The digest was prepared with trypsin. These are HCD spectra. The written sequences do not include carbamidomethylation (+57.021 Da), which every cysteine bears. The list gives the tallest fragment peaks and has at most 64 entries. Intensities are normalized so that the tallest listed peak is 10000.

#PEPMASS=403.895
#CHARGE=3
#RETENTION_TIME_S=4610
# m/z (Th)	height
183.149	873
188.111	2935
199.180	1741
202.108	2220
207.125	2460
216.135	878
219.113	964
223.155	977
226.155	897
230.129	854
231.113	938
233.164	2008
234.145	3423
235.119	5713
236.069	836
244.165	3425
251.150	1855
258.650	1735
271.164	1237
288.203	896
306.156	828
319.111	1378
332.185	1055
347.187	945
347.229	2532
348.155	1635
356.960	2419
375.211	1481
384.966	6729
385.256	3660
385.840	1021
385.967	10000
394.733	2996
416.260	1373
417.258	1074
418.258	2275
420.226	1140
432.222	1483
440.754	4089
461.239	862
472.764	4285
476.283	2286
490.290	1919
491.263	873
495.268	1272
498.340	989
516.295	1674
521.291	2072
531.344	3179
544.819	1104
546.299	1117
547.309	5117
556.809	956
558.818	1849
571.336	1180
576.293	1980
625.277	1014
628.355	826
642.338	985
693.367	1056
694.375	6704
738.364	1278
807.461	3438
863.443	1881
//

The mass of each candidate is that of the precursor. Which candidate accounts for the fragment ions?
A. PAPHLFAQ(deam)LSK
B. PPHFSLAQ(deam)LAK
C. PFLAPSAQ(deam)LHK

Answer: A
The counts of b and y ions that match are 14 for A, 1 for B and 1 for C.

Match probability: 99%
Peak labels:
m/z 202.108: b4^2
m/z 216.135: y2-18
m/z 230.129: y4-17^2
m/z 234.145: y2
m/z 258.650: b5^2
m/z 306.156: int. APH
m/z 332.185: b6^2
m/z 347.229: y3
m/z 348.155: int. FAQ(deam)
m/z 432.222: b8^2
m/z 461.239: int. LFAQ(deam)
m/z 472.764: y8^2
m/z 495.268: int. PHLF
m/z 516.295: b5
m/z 521.291: y9^2
m/z 547.309: y5
m/z 556.809: y10^2
m/z 694.375: y6
m/z 807.461: y7
m/z 863.443: b8